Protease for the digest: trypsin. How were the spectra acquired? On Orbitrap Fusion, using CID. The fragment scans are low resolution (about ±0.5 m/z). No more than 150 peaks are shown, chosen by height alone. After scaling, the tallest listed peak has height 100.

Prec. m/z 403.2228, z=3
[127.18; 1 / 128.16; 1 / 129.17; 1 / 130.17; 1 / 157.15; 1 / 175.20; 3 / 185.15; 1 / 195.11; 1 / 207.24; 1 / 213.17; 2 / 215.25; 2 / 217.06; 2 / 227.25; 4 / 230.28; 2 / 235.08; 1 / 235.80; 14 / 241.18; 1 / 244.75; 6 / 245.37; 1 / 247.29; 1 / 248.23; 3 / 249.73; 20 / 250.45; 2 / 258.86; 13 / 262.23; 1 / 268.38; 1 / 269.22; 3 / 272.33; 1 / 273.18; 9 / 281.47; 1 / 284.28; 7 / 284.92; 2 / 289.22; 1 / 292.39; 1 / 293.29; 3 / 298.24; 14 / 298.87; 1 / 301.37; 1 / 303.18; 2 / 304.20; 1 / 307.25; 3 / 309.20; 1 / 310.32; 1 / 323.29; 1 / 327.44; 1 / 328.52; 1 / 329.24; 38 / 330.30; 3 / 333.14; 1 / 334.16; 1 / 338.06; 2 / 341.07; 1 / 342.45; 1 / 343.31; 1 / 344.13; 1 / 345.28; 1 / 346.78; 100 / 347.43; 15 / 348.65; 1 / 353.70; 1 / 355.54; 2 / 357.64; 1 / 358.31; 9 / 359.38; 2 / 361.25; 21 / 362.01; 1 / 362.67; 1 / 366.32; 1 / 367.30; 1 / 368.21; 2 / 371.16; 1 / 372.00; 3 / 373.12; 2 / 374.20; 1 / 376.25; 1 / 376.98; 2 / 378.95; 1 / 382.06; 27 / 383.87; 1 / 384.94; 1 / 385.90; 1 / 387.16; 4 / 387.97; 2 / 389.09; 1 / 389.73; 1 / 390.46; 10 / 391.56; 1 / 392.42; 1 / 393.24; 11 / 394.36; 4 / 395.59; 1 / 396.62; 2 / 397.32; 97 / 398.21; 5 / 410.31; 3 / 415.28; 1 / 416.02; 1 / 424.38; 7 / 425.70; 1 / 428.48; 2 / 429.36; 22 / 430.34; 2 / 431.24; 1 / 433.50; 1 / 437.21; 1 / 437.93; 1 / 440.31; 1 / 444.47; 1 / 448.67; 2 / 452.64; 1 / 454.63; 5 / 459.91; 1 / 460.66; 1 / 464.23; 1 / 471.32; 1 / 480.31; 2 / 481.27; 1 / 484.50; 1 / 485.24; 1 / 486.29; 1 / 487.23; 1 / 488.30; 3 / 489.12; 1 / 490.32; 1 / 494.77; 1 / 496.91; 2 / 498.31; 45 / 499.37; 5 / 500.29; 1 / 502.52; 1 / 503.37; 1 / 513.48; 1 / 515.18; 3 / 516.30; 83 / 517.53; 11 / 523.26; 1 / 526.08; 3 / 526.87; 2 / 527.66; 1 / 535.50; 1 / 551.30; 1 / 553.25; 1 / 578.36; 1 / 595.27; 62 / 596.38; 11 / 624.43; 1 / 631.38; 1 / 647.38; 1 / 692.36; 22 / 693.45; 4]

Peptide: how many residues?
8 amino acid residues.

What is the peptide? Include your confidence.
[+229.1629]-QASPPHWR
Est. probability: 99%
Alternative assignments: none found

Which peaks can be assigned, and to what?
346.78 = y5 2+; 397.32 = p-H2O 3+; 516.30 = b3; 595.27 = y4; 498.31 = y3; 429.36 = b2; 692.36 = y5; 361.25 = y2; 249.73 = y3 2+; 298.24 = y4 2+ or b4-H2O 2+; 258.86 = b3 2+; 596.38 = y4 13C; 390.46 = y6 2+; 358.31 = b1; 424.38 = b6 2+; 175.20 = y1; 307.25 = b4 2+; 488.30 = a3; 359.38 = b1 13C; 430.34 = b2 13C

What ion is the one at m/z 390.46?
The peak at m/z 390.46 is y6 2+: the last 6 residues (SPPHWR), charge 2+.

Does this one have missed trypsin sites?
The peptide contains none.

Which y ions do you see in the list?
y1, y2, y3, y4, y5 and y6.

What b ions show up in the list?
b1, b2, b3, b4 and b6.